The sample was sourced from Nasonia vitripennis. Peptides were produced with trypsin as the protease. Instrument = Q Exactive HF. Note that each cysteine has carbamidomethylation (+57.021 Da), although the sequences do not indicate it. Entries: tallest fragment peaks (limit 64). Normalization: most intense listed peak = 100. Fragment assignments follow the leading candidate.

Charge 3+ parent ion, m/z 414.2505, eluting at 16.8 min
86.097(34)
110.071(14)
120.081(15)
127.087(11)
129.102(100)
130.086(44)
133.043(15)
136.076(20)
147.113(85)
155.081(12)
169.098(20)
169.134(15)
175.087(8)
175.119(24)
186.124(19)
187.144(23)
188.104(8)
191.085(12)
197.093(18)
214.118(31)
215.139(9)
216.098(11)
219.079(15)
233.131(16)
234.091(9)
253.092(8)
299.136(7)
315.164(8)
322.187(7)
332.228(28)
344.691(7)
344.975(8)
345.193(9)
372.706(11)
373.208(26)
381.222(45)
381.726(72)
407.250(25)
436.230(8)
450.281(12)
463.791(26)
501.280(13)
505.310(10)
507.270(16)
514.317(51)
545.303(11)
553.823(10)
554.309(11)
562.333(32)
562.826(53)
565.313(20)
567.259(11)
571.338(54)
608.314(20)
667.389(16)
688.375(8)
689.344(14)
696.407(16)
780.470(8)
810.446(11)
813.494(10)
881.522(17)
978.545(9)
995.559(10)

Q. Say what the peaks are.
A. {"y1": 147.113, "y3": 332.228, "y7": 813.494, "y7++": 407.250, "y8++": 463.791, "y9++": 514.317, "y10++": 571.338, "b2": 214.118, "b3": 315.164, "y1-H2O": 129.102, "y1-NH3": 130.086, "y9-H2O++": 505.310, "y10-H2O++": 562.333, "y10-NH3++": 562.826, "b2-NH3": 197.093, "a2": 186.124, "L/I immonium": 86.097}

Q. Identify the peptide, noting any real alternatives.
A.
* VNTLIRPDGKK (99%)

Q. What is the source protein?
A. Large ribosomal subunit protein uL23 N-terminal domain-containing protein (100119686, A0A7M7M2D1), residues 215 to 225.

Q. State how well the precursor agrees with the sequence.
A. Theoretical m/z = 414.2506, thus error = -0.2 ppm.